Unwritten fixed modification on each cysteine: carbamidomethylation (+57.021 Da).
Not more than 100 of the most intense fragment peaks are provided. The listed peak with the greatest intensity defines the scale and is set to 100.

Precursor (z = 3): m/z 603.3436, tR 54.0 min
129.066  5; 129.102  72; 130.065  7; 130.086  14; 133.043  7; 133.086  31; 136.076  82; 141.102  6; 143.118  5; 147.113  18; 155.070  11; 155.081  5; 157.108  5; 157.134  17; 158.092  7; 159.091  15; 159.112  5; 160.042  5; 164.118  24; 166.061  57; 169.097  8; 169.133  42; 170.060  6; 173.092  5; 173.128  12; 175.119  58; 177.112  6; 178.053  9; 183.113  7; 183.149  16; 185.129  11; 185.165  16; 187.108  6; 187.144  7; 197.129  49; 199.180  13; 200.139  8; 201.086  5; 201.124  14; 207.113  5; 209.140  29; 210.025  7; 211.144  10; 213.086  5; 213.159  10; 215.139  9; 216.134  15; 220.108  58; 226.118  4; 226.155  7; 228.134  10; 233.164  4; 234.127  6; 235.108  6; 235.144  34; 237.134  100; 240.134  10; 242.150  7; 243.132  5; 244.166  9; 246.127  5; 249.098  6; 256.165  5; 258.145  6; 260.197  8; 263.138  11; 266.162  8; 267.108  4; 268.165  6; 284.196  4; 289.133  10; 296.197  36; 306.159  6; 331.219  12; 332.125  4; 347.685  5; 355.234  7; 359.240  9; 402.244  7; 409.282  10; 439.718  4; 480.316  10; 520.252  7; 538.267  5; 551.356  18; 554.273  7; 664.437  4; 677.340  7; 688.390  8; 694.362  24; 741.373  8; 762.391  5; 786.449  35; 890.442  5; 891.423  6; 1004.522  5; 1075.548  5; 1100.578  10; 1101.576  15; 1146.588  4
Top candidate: VHPVVLAAIVDSFERR
Chance of being right: 90%
PTMs: none; Formula: C82H134N24O22; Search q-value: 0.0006
Peak annotations: 175.119 (y1), 331.219 (y2), 694.362 (y5), 347.685 (y5++), 688.390 (y12++), 786.449 (y14++), 237.134 (b2), 157.108 (y1-H2O), 158.092 (y1-NH3), 677.340 (y5-NH3), 890.442 (y7-H2O), 891.423 (y7-NH3), 1004.522 (y8-NH3), 1075.548 (y9-NH3), 1146.588 (y10-NH3), 209.140 (a2), 256.165 (LAA internal), 284.196 (VLA internal), 296.197 (PVV internal), 355.234 (VLAA internal), 409.282 (PVVL internal), 480.316 (PVVLA internal), 520.252 (SFER internal), 551.356 (PVVLAA internal)

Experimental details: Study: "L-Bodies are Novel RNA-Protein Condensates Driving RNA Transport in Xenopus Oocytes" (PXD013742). Taxonomy: Xenopus laevis. Sample details: material: oocyte lysate, cross-linked, size-exclusion void-volume fractions; time: stage II oocyte. The peptides come from proteins digested with trypsin. Mass spectrometer used: Q Exactive.